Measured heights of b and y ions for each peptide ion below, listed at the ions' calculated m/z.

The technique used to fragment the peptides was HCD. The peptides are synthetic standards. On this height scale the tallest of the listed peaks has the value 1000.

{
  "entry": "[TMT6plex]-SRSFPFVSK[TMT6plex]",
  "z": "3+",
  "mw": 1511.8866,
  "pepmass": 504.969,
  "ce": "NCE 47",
  "peaks": {"1050.593": [10, "b7"],"951.525": [80, "b6"],"806.497": [100, "y5"],"804.457": [30, "b5"],"709.445": [160, "y4"],"707.404": [50, "b4"],"569.316": [10, "b8^2"],"562.376": [420, "y3"],"560.335": [60, "b3"],"525.800": [30, "b7^2"],"476.266": [200, "b6^2"],"473.303": [90, "b2"],"463.308": [1000, "y2"],"402.732": [370, "b5^2"],"376.276": [420, "y1"],"354.206": [110, "b4^2"],"317.202": [150, "b1"],"280.671": [240, "b3^2"],"237.155": [530, "b2^2"]}
}

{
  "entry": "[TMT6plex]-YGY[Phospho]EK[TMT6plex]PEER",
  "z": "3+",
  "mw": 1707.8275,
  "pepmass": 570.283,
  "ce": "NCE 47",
  "peaks": {"1316.609": [80, "y8"],"887.515": [30, "y5"],"822.327": [180, "b4"],"767.865": [30, "b8^2"],"703.344": [30, "b7^2"],"693.285": [160, "b3"],"658.808": [50, "y8^2"],"590.296": [140, "b5^2"],"530.257": [440, "y4"],"508.782": [20, "y6^2"],"450.255": [290, "b2"],"444.261": [110, "y5^2"],"433.204": [30, "y3"],"393.234": [280, "b1"],"304.162": [820, "y2"],"175.119": [1000, "y1"]}
}

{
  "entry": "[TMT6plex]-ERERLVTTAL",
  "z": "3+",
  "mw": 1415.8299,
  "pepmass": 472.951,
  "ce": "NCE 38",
  "peaks": {"644.357": [120, "b3"],"643.375": [280, "b9^2"],"607.856": [720, "b8^2"],"557.333": [220, "b7^2"],"529.819": [30, "y9^2"],"515.314": [60, "b2"],"506.809": [130, "b6^2"],"457.274": [70, "b5^2"],"400.732": [220, "b4^2"],"359.213": [100, "b1"],"322.682": [40, "b3^2"],"258.161": [60, "b2^2"],"203.139": [360, "y2"],"132.102": [1000, "y1"]}
}

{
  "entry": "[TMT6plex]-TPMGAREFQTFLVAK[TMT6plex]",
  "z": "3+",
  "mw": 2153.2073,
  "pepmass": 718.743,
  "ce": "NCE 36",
  "peaks": {"1035.640": [45, "y7"],"912.506": [818, "y14^2"],"907.581": [136, "y6"],"889.977": [91, "b14^2"],"854.458": [182, "b13^2"],"806.534": [182, "y5"],"804.924": [318, "b12^2"],"798.459": [45, "y12^2"],"748.382": [273, "b11^2"],"674.848": [136, "b10^2"],"659.465": [273, "y4"],"624.324": [136, "b9^2"],"616.333": [45, "b4"],"559.311": [91, "b3"],"546.381": [500, "y3"],"486.760": [91, "b7^2"],"447.313": [773, "y2"],"422.239": [91, "b6^2"],"376.276": [1000, "y1"],"331.218": [818, "b1"]}
}

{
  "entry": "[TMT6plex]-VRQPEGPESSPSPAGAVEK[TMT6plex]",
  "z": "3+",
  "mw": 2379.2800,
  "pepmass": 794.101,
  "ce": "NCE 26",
  "peaks": {"1541.801": [70, "y14"],"1480.759": [170, "b12"],"1296.675": [310, "b10"],"1258.684": [110, "y11"],"1209.642": [70, "b9"],"1171.652": [60, "y10"],"1122.610": [70, "b8"],"1084.620": [460, "y9"],"1026.532": [70, "y18^2"],"1003.013": [170, "b18^2"],"987.567": [180, "y8"],"938.492": [240, "b17^2"],"900.535": [650, "y7"],"896.515": [40, "b6"],"888.958": [320, "b16^2"],"884.452": [60, "y16^2"],"853.439": [220, "b15^2"],"839.494": [100, "b5"],"824.928": [530, "b14^2"],"803.482": [170, "y6"],"789.410": [140, "b13^2"],"771.404": [60, "y14^2"],"742.893": [60, "y13^2"],"740.883": [1000, "b12^2"],"732.445": [470, "y5"],"697.367": [70, "b11^2"],"675.424": [170, "y4"],"648.841": [890, "b10^2"],"629.846": [20, "y11^2"],"613.398": [70, "b3"],"604.387": [340, "y3"],"586.330": [100, "y10^2"],"561.809": [370, "b8^2"],"542.814": [580, "y9^2"],"505.318": [430, "y2"],"497.288": [40, "b7^2"],"494.287": [60, "y8^2"],"485.340": [50, "b2"],"450.771": [910, "y7^2"],"448.761": [50, "b6^2"],"420.250": [340, "b5^2"],"376.276": [260, "y1"],"329.239": [40, "b1"],"307.203": [40, "b3^2"],"302.697": [20, "y3^2"]}
}

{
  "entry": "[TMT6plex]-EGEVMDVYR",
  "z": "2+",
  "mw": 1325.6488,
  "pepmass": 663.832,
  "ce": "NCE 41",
  "peaks": {"989.481": [50, "b7"],"968.451": [180, "y8"],"911.429": [20, "y7"],"890.413": [980, "b6"],"782.387": [140, "y6"],"775.386": [140, "b5"],"683.318": [50, "y5"],"644.345": [510, "b4"],"552.278": [70, "y4"],"545.277": [790, "b3"],"437.251": [890, "y3"],"416.234": [110, "b2"],"359.213": [230, "b1"],"338.182": [170, "y2"],"175.119": [1000, "y1"]}
}

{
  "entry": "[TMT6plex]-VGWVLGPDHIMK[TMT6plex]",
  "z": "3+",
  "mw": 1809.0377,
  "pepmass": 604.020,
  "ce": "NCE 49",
  "peaks": {"1053.593": [60, "b8"],"1026.560": [10, "y7"],"872.486": [20, "y5"],"841.513": [110, "b6"],"784.492": [140, "b5"],"757.459": [60, "y4"],"671.408": [530, "b4"],"620.400": [260, "y3"],"572.339": [1000, "b3"],"507.316": [730, "y2"],"386.260": [720, "b2"],"379.233": [10, "y4^2"],"376.276": [390, "y1"],"329.239": [290, "b1"]}
}

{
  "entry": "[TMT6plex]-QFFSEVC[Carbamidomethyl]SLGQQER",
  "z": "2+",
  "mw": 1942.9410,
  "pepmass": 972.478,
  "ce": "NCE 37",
  "peaks": {"1586.727": [380, "y13"],"1512.735": [30, "b11"],"1439.658": [310, "y12"],"1384.677": [50, "b10"],"1327.655": [70, "b9"],"1292.590": [370, "y11"],"1214.571": [160, "b8"],"1205.558": [150, "y10"],"1127.539": [140, "b7"],"1076.515": [290, "y9"],"977.447": [250, "y8"],"967.509": [280, "b6"],"868.440": [550, "b5"],"817.416": [150, "y7"],"739.398": [200, "b4"],"730.384": [110, "y6"],"652.366": [290, "b3"],"617.300": [190, "y5"],"560.279": [40, "y4"],"505.297": [490, "b2"],"432.220": [80, "y3"],"358.229": [1000, "b1"],"304.162": [60, "y2"],"175.119": [400, "y1"]}
}

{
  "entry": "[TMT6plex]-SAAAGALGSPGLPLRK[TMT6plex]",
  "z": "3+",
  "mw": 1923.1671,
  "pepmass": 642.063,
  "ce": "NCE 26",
  "peaks": {"1182.668": [87, "b12"],"1069.584": [87, "b11"],"1009.672": [261, "y7"],"915.510": [435, "b9"],"828.478": [174, "b8"],"804.493": [565, "y15^2"],"774.957": [174, "b15^2"],"771.456": [304, "b7"],"768.975": [565, "y14^2"],"742.514": [217, "y4"],"733.456": [739, "y13^2"],"697.938": [913, "y12^2"],"669.427": [217, "y11^2"],"658.372": [609, "b6"],"587.335": [261, "b5"],"577.366": [696, "y9^2"],"548.856": [304, "y8^2"],"530.314": [522, "b4"],"505.340": [1000, "y7^2"],"459.276": [522, "b3"],"428.303": [43, "y5^2"],"388.239": [565, "b2"],"376.276": [391, "y1"],"371.760": [217, "y4^2"],"317.202": [522, "b1"]}
}

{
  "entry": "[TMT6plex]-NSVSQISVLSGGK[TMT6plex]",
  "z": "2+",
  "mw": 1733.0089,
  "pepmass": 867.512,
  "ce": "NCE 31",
  "peaks": {"1390.810": [101, "y12"],"1301.726": [34, "b11"],"1244.705": [89, "b10"],"1204.710": [291, "y10"],"1157.673": [168, "b9"],"1117.678": [73, "y9"],"1044.589": [179, "b8"],"989.619": [212, "y8"],"945.520": [218, "b7"],"876.535": [497, "y7"],"858.488": [1000, "b6"],"789.503": [151, "y6"],"745.404": [374, "b5"],"690.435": [385, "y5"],"617.346": [162, "b4"],"577.351": [419, "y4"],"530.314": [279, "b3"],"490.319": [251, "y3"],"433.297": [134, "y2"],"431.245": [201, "b2"],"376.276": [559, "y1"],"344.213": [151, "b1"]}
}